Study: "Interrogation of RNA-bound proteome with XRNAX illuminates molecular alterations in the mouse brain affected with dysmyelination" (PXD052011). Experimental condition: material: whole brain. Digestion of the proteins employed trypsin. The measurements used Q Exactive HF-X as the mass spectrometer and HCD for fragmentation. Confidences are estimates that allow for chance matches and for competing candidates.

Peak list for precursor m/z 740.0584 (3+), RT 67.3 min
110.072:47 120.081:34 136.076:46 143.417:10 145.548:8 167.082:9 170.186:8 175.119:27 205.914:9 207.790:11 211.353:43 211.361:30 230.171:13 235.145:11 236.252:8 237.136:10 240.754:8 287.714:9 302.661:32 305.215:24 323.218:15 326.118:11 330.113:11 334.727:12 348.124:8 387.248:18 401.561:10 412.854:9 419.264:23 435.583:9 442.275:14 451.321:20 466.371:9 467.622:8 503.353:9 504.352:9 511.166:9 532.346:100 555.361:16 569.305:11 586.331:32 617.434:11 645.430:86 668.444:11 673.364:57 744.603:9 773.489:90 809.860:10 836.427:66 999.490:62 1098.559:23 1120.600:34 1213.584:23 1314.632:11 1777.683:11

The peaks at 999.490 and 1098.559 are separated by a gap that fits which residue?
Peak-to-peak difference 99.069; matches valine (V), residue mass 99.068.

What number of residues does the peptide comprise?
16 residues long.

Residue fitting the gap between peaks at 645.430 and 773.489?
The spacing comes out at 128.059. That corresponds to glutamine (Q), residue mass 128.059.

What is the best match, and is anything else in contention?
[TMTpro]-NLLQMTDVYYSPTNVR [0.99]

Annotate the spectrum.
136.076  Imm-Y
175.119  y1
305.215  tag ion
330.113  int MTD-H2O
348.124  int MTD
504.352  a2
532.346  b2
569.305  y5-NH3
586.331  y5
617.434  a3
645.430  b3
673.364  y6
773.489  b4
836.427  y7
999.490  y8
1098.559  y9
1120.600  b7
1213.584  y10
1314.632  y11

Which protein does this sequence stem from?
Protein HEG homolog 1 (Heg1, E9Q7X6), residues 1278 to 1293.

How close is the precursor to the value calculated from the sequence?
From the calculated m/z, 740.0548, an error of +4.9 ppm follows.